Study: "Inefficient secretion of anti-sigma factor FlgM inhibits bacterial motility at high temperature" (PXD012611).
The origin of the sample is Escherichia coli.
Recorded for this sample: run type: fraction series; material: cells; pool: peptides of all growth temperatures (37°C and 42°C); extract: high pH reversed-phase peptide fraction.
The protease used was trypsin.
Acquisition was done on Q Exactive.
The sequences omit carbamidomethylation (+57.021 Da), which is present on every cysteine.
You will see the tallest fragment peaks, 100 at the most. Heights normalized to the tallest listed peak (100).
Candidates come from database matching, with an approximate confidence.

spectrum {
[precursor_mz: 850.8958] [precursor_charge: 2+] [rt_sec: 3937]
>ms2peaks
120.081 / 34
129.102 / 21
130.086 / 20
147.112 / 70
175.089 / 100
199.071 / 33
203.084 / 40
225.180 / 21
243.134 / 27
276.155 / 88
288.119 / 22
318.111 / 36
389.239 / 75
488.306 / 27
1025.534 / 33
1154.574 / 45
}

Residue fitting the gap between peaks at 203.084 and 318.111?
Gap of 115.027 observed, consistent with residue mass 115.027 for aspartate (D).

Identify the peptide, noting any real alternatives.
MADTQEFENFVLEK
Match probability: 99%

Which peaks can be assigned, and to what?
[(147.112, "y1"), (276.155, "y2"), (389.239, "y3"), (488.306, "y4"), (1025.534, "y8"), (1154.574, "y9"), (203.084, "b2"), (318.111, "b3"), (129.102, "y1-H2O"), (130.086, "y1-NH3"), (175.089, "a2"), (243.134, "int LE"), (288.119, "int ADT"), (120.081, "F immonium")]

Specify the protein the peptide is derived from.
Isocitrate dehydrogenase kinase/phosphatase (aceK, Q8X607), residues 369 to 382.

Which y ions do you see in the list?
y1, y2, y3, y4, y8 and y9.

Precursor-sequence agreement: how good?
The calculated m/z equals 850.8954; accordingly, the error equals +0.4 ppm.